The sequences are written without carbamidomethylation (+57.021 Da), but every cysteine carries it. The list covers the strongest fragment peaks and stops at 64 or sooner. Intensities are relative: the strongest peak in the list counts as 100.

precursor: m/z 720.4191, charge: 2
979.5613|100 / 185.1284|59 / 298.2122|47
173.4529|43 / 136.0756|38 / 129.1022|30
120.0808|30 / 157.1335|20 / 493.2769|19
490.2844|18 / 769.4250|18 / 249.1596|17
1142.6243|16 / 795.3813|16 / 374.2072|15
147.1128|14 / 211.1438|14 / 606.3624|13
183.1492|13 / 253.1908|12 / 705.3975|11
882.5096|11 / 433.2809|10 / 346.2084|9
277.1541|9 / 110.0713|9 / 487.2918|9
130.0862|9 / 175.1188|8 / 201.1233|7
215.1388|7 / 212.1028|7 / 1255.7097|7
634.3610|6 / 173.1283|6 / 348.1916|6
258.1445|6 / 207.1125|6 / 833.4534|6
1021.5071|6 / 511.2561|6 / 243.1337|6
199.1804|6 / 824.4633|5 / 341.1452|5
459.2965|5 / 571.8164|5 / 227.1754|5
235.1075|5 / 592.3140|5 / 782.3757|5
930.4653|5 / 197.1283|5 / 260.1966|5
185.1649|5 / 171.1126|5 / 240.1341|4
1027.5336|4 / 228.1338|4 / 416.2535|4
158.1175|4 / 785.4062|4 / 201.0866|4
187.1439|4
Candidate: LALYPLYIFAQK
Certainty: secure
PTMs: none | Elemental formula: C73H110N14O16 | Monoisotopic mass: 1438.8224 Da | Precursor mass error: +0.8 ppm | Share of listed intensity explained: 69% | Backbone bonds with an ion: 9 of 11 | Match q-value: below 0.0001 | Protein match: Long-chain-fatty-acid--CoA ligase (SMUL_2083, A0AA86DYK9) | Residues: 341-352 | Organism: Sulfurospirillum multivorans | Precursor neutral mass: 1438.824 Da | Order not fixed by the main ion series: L1-A2, A10-Q11
Annotation: y1 at 147.1128, y3 at 346.2084, y4 at 493.2769, y5 at 606.3624, y6 at 769.4250, y7 at 882.5096, y8 at 979.5613, y8^2 at 490.2844, y9 at 1142.6243, y9^2 at 571.8164, y10 at 1255.7097, b2 at 185.1284, b3 at 298.2122, y1-18 at 129.1022, y1-17 at 130.0862, y2-17 at 258.1445, a2 at 157.1335, internal PL-28 at 183.1492, internal PL at 211.1438, internal LY-28 at 249.1596, internal LY at 277.1541, internal ALY at 348.1916, internal LYP at 374.2072, internal LYPL at 487.2918, internal PLYIF at 634.3610, internal PLYIFA at 705.3975, imm. F at 120.0808, imm. Y at 136.0756

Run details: Species in the dataset: Sulfurospirillum multivorans and Sulfurospirillum cavolei NBRC 109482. Experimental condition: material: cells; extract: crude extract, short SDS gel cleanup. Protease: trypsin. Peptides were fragmented with HCD and the spectra were recorded on Orbitrap Fusion.